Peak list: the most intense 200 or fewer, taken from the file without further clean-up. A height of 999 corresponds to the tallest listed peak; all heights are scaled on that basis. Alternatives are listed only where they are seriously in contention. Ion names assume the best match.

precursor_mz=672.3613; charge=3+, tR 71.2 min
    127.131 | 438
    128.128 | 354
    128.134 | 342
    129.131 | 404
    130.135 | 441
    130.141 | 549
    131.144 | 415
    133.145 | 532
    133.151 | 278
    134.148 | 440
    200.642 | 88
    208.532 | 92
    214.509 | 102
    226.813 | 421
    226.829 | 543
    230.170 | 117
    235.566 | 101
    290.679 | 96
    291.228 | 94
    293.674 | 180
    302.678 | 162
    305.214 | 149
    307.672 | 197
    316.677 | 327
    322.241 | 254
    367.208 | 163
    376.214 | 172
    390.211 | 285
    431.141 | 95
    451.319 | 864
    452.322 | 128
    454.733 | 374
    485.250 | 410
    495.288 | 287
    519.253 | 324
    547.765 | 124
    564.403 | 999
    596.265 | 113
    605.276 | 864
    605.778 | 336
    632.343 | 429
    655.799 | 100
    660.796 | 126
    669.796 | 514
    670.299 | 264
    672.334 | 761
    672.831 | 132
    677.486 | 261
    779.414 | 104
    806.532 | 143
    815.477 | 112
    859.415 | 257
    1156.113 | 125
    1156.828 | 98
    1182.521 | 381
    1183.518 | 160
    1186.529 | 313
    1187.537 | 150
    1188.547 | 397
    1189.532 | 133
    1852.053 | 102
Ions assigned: 451.319 is y1 +K(+304.21) | 564.403 is y2 +L | 677.486 is y3 +I | 806.532 is y4 +E | 495.288 is b1 +(+304.21)-W(+3.99) | 632.343 is b2 +H | 316.677 is b2^2+ | 779.414 is b3 +F | 390.211 is b3^2+ | 454.733 is b4^2+ +E | 519.253 is b5^2+ +E | 547.765 is b6^2+ +G | 605.276 is b7^2+ +D | 669.796 is b8^2+ +E | 307.672 is b2-H2O^2+ | 660.796 is b8-H2O^2+ | 431.141 is internal EEGD | 305.214 is cleaved tag | 127.131 is reporter ion | 128.128 is reporter ion | 128.134 is reporter ion | 129.131 is reporter ion | 130.135 is reporter ion | 130.141 is reporter ion | 131.144 is reporter ion | 133.145 is reporter ion | 133.151 is reporter ion | 134.148 is reporter ion | 452.322 is y1 iso1 | 605.778 is b7^2+ iso1 | 670.299 is b8^2+ iso1
Top candidate: (+304.21)-W(+3.99)HFEEGDEILK(+304.21)
Confidence in the match: 90%
Protein match: Probable nicotinate-nucleotide pyrophosphorylase [carboxylating] (nadC, Q6MJL3)
Stretches of unproven order: none

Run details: Enzymatic digestion was performed using trypsin. MS/MS acquired on Orbitrap Fusion Lumos.